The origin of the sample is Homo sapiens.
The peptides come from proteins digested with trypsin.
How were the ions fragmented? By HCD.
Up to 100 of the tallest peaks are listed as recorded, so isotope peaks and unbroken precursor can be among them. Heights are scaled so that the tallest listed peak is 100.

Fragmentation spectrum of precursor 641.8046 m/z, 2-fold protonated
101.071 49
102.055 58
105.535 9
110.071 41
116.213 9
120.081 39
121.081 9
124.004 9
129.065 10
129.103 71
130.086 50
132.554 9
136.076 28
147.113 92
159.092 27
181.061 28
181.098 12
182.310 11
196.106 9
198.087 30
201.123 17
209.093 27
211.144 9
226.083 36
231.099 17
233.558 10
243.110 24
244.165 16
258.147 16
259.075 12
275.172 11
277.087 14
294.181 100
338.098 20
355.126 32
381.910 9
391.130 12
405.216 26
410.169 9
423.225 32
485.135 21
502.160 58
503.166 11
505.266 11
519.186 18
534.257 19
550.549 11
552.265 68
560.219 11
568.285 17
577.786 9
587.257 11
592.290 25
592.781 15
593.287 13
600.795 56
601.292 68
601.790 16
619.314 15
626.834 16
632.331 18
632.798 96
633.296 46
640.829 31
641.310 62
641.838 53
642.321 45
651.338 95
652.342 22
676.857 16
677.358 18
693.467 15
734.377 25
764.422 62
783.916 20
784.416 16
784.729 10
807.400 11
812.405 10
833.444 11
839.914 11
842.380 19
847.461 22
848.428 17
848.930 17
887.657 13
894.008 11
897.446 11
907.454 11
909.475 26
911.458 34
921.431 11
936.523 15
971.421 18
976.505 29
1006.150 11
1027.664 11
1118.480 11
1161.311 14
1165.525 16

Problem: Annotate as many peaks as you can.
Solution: 147.11 (y1+ +K), 294.18 (y2+ +F), 423.23 (y3+ +E), 552.27 (y4+ +E), 651.34 (y5+ +V), 764.42 (y6+ +I), 911.46 (y7+ +M(ox)), 243.11 (b2+ +QN), 519.19 (b4+ +EM(ox)), 129.10 (y1-H2O+), 130.09 (y1-NH3+), 405.22 (y3-H2O+), 534.26 (y4-H2O+), 847.46 (y7-CH4SO+), 976.51 (y8-CH4SO+), 226.08 (b2-NH3+), 355.13 (b3-NH3+), 502.16 (b4-NH3+), 842.38 (b7-H2O+), 971.42 (b8-H2O+), 1118.48 (b9-H2O+), 101.07 (a1+), 632.80 (prec-H2O++), 259.08 (int EM(ox)-H2O), 277.09 (int EM(ox)), 391.13 (int NEM(ox)), 102.06 (immonium E), 120.08 (immonium F), 503.17 (b4-NH3+ isotope), 633.30 (prec-H2O++ isotope), 652.34 (y5+ isotope)

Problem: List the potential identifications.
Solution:
1) QNEM(ox)IVEEFK (0.99)

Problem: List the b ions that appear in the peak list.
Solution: b2 and b4.